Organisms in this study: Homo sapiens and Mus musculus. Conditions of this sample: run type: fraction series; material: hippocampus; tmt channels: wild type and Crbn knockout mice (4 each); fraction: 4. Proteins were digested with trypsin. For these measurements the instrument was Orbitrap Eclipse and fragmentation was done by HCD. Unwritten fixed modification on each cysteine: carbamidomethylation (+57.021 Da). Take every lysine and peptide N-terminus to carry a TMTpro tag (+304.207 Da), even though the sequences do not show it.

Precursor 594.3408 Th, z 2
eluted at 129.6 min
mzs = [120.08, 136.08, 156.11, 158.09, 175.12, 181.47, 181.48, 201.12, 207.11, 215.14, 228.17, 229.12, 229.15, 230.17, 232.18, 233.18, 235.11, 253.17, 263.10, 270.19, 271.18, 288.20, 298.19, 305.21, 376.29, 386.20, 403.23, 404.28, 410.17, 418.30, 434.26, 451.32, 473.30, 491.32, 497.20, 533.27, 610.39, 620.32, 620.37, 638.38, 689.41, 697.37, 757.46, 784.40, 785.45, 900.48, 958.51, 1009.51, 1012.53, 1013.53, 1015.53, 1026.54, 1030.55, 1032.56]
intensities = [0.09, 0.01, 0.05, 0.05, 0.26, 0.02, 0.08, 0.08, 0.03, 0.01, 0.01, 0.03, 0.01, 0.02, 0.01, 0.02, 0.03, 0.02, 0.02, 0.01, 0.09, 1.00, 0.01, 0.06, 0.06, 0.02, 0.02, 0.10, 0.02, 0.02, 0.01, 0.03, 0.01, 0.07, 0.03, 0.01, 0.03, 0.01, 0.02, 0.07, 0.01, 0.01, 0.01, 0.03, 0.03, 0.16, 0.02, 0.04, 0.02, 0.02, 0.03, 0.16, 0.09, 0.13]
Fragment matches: 288.20 y2+ | 175.12 y1+ | 900.48 b5+ | 404.28 b1+ | 271.18 y2-NH3+ | 120.08 immonium F | 201.12 DL-CO internal | 638.38 b3+ | 491.32 b2+ | 305.21 intact tag | 376.29 a1+ | 158.09 y1-NH3+ | 497.20 SFFD internal | 235.11 SF internal | 229.12 DL internal | 784.40 y6+ | 207.11 SF-CO internal | 785.45 b4+ | 610.39 a3+ | 386.20 y3-NH3+ | 410.17 FFD internal | 263.10 FD internal | 403.23 y3+ | 620.37 b3-H2O+ | 473.30 b2-H2O+ | 533.27 y4-NH3+ | 270.19 y2-H2O+ | 757.46 a4+ | 697.37 y5+
Candidate: VSFFDLR (high, 99%)
Mods: only the fixed ones | Elemental formula: C50[13C]7H87N11[15N]2O14 | Theoretical neutral mass: 1186.6671 Da | Cleavages seen: 6 of 6 | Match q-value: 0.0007 | Specificity: one end was not made by the enzyme